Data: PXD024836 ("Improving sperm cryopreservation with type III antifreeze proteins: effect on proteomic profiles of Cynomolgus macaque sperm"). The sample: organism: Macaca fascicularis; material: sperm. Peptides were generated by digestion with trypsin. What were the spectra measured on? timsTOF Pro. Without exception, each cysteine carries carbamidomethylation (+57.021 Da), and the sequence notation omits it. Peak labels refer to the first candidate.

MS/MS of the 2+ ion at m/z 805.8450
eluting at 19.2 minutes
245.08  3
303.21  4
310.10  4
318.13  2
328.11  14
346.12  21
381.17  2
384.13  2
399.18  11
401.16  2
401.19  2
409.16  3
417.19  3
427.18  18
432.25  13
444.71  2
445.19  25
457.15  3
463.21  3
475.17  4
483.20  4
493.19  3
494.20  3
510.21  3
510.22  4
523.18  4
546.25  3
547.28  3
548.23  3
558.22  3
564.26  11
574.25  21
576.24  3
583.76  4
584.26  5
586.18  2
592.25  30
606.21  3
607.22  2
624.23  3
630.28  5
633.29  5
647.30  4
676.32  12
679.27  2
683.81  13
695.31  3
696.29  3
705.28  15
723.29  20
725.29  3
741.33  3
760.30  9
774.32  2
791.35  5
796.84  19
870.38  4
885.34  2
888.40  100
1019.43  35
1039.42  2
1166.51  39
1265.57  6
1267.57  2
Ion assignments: y2 = 303.21; y3 = 432.25; y4 = 547.28; y5 = 676.32; y6 = 791.35; y7 = 888.40; y7++ = 444.71; y8 = 1019.43; y8++ = 510.22; y9 = 1166.51; y9++ = 583.76; y10 = 1265.57; y10++ = 633.29; y11++ = 683.81; y12++ = 741.33; b2 = 245.08; b3 = 346.12; b4 = 445.19; b5 = 592.25; b6 = 723.29; y6-NH3 = 774.32; y7-H2O = 870.38; b3-H2O = 328.11; b4-H2O = 427.18; b5-H2O = 574.25; b6-H2O = 705.28; a3 = 318.13; a5 = 564.26; prec-H2O++ = 796.84; int(PDED) = 457.15; int(DTVF) = 463.21; y9++ iso1 = 584.26
Proposed sequence: EDTVFMPDEDERK
Probability: 99%
Calculated mass: 1609.6930 Da; Mass error: -10.9 ppm; Intensity explained: 81%; Bonds covered: 11 of 12; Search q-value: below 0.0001; Measured neutral mass: 1609.675 Da